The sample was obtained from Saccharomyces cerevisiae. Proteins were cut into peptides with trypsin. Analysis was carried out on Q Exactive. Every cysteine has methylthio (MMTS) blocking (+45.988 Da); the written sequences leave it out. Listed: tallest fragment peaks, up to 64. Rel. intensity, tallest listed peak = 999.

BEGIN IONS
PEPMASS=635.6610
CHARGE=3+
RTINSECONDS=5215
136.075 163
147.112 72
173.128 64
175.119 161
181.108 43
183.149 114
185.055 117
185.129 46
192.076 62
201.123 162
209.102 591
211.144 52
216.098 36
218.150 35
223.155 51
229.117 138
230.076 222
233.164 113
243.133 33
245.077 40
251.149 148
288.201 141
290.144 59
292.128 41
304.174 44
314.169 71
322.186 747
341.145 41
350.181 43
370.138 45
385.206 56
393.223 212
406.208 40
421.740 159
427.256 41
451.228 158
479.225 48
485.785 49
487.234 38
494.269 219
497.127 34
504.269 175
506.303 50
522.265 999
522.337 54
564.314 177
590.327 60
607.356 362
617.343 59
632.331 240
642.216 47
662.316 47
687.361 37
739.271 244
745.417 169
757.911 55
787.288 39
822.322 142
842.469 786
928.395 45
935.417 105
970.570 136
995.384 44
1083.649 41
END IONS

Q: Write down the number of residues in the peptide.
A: Residue count: 16.

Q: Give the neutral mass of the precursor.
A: M = (m/z − 1.00728) × 3 = 1903.961 Da.

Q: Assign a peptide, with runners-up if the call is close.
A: DNADDKYIKPLQSEIR
Estimated confidence: very strong, 99%

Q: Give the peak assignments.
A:
y1 175.119
y2 288.201
y4 504.269
y5 632.331
y6 745.417
y7 842.469
y7 2+ 421.740
y8 970.570
y8 2+ 485.785
y9 1083.649
b2 230.076
b7 822.322
b8 935.417
Y immonium 136.075

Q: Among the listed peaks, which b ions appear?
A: b2, b7 and b8.

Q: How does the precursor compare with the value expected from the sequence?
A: theoretical_mz=635.6619; error=-1.5 ppm.

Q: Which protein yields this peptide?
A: Probable dolichyl-phosphate-mannose--protein mannosyltransferase 7 (PMT7, Q06644), residues 428 to 443.

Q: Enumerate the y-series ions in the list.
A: y1, y2, y4, y5, y6, y7, y8 and y9.